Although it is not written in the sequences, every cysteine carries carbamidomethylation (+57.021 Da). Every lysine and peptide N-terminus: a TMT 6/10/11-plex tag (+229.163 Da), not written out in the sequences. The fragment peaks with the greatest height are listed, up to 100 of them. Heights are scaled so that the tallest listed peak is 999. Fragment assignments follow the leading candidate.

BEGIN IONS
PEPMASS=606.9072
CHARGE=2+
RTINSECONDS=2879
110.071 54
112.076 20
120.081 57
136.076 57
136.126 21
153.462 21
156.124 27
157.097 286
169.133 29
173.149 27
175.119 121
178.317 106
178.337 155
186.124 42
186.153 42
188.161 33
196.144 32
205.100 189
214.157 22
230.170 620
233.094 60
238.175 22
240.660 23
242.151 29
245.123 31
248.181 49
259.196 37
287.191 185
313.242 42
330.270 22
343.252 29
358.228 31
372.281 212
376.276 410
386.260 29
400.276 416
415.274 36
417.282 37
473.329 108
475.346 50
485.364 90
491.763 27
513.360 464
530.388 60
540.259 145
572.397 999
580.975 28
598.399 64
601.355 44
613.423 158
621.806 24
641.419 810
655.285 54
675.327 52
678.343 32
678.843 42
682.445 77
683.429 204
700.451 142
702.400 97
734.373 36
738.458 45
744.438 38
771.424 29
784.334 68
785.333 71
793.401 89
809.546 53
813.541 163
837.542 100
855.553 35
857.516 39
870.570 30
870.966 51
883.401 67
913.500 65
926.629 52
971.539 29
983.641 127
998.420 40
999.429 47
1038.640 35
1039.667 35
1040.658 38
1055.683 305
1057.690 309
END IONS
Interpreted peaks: {"y1": 376.276, "y2": 475.346, "y3": 572.397, "y4": 700.451, "y5": 813.541, "y6": 926.629, "b1": 287.191, "b2": 400.276, "b3": 513.360, "b4": 641.419, "b6": 837.542, "y4-H2O": 682.445, "y4-NH3": 683.429, "a1": 259.196, "a2": 372.281, "a3": 485.364, "a4": 613.423, "a6": 809.546, "p-NH3++": 598.399, "internal LQ-CO": 214.157, "internal LQ": 242.151, "cleaved tag": 230.170}
Best candidate: GLLQPVK
Posterior probability: 99%
Precursor error: -0.7 ppm
Matched intensity: 57%
Cleavages seen: 6 of 6
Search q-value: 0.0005
Protein's organism: Homo sapiens
Neutral mass: 1211.800 Da
Order not shown by the fragments: none

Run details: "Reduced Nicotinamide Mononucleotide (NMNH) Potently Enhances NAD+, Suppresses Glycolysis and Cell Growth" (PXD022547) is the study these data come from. This sample is of Homo sapiens origin. Recorded for this sample: material: cultured cells. The protein sample was treated with trypsin for digestion. Recorded with HCD fragmentation (instrument: Orbitrap Fusion Lumos).